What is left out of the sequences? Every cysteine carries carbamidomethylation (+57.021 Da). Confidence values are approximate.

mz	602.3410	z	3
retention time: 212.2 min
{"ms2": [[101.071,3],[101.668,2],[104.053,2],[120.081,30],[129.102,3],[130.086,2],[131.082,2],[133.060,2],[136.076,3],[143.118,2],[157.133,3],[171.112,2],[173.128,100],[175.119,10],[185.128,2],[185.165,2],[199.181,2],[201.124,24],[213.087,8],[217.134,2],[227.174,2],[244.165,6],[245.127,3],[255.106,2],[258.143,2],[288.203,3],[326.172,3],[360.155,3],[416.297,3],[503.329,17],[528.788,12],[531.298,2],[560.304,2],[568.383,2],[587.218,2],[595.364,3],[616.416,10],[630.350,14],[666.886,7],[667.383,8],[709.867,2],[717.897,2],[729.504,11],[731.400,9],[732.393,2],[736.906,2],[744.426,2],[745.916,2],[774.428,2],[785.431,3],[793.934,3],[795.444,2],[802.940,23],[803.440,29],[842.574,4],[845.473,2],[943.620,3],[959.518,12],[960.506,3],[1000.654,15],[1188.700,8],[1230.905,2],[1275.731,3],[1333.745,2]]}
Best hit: SLGGGTGSGMGTLLLSKIR (45%) / SLGGGTGSGMGTLLISKIR (45%)
Observed mass: 1804.001 Da
Annotated peaks (first sequence):
* 175.119 = y1+
* 288.203 = y2+
* 416.297 = y3+
* 503.329 = y4+
* 616.416 = y5+
* 729.504 = y6+
* 842.574 = y7+
* 943.620 = y8+
* 1000.654 = y9+
* 1188.700 = y11+
* 1275.731 = y12+
* 666.886 = y13++
* 745.916 = y15++
* 774.428 = y16++
* 802.940 = y17++
* 201.124 = b2+
* 258.143 = b3+
* 736.906 = y15-H2O++
* 793.934 = y17-H2O++
* 173.128 = a2+
* 143.118 = int LG-CO
* 171.112 = int LG
* 199.181 = int LL-CO
* 227.174 = int LL
* 104.053 = immonium M
* 667.383 = y13++ isotope
* 803.440 = y17++ isotope

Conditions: Species sampled: Homo sapiens. Sample details: material: formalin-fixed paraffin-embedded tumor tissue; clinical group: diffuse large B-cell lymphoma; mixed: patient tumor and super-SILAC cell line standard; extract: tryptic peptides, strong anion exchange fractionation. The fragmentation method was HCD.